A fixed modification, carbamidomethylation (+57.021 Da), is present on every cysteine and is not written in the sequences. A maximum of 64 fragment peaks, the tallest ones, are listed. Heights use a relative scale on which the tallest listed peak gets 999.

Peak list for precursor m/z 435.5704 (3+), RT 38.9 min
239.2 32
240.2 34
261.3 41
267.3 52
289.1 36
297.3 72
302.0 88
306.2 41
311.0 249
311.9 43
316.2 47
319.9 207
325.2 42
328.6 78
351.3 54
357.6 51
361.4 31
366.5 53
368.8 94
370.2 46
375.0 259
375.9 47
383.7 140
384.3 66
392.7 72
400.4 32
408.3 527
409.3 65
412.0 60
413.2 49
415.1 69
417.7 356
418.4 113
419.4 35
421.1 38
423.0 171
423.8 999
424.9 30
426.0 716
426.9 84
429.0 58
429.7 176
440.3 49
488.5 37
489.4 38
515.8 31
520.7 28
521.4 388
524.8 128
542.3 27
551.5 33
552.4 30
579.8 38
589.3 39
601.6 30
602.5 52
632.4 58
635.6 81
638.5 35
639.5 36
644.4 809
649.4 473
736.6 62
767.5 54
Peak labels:
| m/z | ion |
|---|---|
| 408.3 | y4 |
| 649.4 | y6 |
| 521.4 | y5 |
| 319.9 | b6-H2O²⁺ |
| 429.7 | parent-H2O³⁺ |
| 383.7 | b7-H2O²⁺ |
| 524.8 | y10²⁺ |
| 368.8 | y7²⁺ |
| 409.3 | y4 13C |
| 736.6 | y7 |
| 351.3 | y3 |
Top candidate: QKPNTSQLGFGK
Estimated confidence: almost certain, 99%
Alternative assignments: none
Formula: C57H93N17O18
Calculated mass: 1303.6884 Da
Explained intensity: 29%
Backbone bonds with an ion: 6 of 11
From protein: Probable branched-chain-amino-acid aminotransferase (ilvE, P63512)
Taxon: Staphylococcus aureus
Neutral mass: 1303.689 Da
Stretches of unproven order: Q1-K2, P3-T5, F10-K12

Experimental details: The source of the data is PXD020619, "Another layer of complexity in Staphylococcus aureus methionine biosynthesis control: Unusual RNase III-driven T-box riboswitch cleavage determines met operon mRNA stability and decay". The analysed material came from Staphylococcus aureus subsp. aureus str. Newman. Peptides were generated by digestion with trypsin. Fragmented by CID. Fragment masses are of low resolution, good to about 0.5 m/z.